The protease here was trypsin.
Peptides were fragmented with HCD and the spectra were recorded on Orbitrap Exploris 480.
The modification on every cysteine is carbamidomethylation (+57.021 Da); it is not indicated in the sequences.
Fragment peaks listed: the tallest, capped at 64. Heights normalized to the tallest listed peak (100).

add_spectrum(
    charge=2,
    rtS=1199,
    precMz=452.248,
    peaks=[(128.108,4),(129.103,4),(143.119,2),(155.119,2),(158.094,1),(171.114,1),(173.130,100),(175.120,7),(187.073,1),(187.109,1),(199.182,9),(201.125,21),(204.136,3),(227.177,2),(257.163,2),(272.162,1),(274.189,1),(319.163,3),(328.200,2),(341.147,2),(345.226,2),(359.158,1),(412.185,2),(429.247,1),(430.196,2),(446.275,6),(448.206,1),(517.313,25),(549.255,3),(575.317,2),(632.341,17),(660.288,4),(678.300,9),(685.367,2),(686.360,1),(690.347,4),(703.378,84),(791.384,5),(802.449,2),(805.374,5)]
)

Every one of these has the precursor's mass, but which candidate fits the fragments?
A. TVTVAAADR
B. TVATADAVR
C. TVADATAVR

C, namely TVADATAVR.

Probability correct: 99%
Ion assignments:
175.120 → y1
274.189 → y2
345.226 → y3
446.275 → y4
517.313 → y5
632.341 → y6
703.378 → y7
802.449 → y8
201.125 → b2
272.162 → b3
158.094 → y1-NH3
257.163 → y2-NH3
328.200 → y3-NH3
429.247 → y4-NH3
685.367 → y7-H2O
173.130 → a2
143.119 → VA-CO internal
171.114 → VA internal
187.073 → AD internal
359.158 → ADAT internal